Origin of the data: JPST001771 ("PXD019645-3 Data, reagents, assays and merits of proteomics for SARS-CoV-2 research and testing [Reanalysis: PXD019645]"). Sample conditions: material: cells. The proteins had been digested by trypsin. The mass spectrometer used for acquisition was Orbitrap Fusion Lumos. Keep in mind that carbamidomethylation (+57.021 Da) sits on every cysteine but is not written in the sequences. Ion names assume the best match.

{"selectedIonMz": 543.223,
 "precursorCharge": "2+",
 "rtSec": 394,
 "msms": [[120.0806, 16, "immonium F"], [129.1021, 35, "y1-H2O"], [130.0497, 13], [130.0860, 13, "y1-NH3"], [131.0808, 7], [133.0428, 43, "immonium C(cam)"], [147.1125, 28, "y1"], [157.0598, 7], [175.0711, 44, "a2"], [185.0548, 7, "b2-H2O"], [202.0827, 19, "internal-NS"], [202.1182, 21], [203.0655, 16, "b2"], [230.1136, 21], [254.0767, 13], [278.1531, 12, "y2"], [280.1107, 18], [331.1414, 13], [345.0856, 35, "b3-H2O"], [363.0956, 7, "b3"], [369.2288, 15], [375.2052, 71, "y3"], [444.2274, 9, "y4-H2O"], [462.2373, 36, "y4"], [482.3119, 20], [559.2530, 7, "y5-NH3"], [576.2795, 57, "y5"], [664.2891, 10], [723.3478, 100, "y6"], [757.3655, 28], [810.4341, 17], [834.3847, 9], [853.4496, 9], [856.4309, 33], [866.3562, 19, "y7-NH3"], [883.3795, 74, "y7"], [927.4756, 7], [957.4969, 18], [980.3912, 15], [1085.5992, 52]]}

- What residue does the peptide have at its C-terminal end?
  Lysine (K).

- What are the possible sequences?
  DSCFNSPMK
ID confidence: 99%

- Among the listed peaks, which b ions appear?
  b2 and b3.

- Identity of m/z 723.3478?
  mz=723.3478; ion=y6; description=the last 6 residues (FNSPMK), charge 1+